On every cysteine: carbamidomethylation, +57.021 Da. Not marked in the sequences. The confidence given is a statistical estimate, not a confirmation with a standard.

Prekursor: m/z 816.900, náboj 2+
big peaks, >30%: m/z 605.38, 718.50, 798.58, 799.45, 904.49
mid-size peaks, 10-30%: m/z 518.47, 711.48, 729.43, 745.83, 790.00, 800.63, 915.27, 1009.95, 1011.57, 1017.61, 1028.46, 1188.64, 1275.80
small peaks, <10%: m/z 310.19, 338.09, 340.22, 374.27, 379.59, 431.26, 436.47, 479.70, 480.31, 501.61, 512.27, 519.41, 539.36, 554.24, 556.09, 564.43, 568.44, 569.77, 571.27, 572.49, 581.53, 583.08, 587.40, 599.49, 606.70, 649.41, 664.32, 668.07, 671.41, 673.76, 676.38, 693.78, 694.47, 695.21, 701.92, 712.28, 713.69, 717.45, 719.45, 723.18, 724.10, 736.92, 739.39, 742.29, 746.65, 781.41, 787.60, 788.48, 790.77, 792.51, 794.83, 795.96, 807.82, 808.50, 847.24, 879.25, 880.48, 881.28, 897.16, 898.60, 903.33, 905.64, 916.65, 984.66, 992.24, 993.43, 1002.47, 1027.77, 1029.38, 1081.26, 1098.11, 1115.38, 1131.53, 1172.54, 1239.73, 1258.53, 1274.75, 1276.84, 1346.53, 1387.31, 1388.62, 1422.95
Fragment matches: 374.27 = y_3 +QAR, 431.26 = y_4 +G, 518.47 = y_5 +S, 605.38 = y_6 +S, 718.50 = y_7 +L, 904.49 = y_9 +GQ[Deamidated], 1017.61 = y_10 +I, 1188.64 = y_12 +GN, 1275.80 = y_13 +S, 745.83 = y_16²⁺ +GSA, 729.43 = b_9, 1028.46 = b_12 +GQ[Deamidated]L, 587.40 = y_6-H2O, 340.22 = b_5-H2O, 711.48 = b_9-H2O, 1011.57 = b_12-NH3, 807.82 = precursor-H2O²⁺, 519.41 = y_5 M+1, 719.45 = y_7 M+1, 905.64 = y_9 M+1, 1029.38 = b_12 M+1, 1276.84 = y_13 M+1
Rank 1: AAGSASGNIGQ[Deamidated]LSSGQAR (very strong)
PTMs: deamidation on Q11
Matched intensity: 47%
Precursor neutral mass: 1631.785 Da
Order not shown by the fragments: G3-A5, G7-N8, G10-Q11, Q16-R18

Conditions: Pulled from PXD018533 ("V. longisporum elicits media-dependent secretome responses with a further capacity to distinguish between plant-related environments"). Source species: Verticillium longisporum. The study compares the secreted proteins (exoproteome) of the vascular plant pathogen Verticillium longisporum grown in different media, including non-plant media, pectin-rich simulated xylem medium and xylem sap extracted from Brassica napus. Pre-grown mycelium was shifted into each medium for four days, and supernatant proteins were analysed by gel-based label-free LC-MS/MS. Conditions of this sample: strain: Vl43; material: culture supernatant (exoproteome); medium: simulated xylem medium; time: 4 days in test medium after 4 days pre-culture. Proteins were proteolysed with trypsin. The spectra come from LTQ Orbitrap Velos, and fragmentation was by CID. MS2 resolution: low (0.5 m/z tolerance).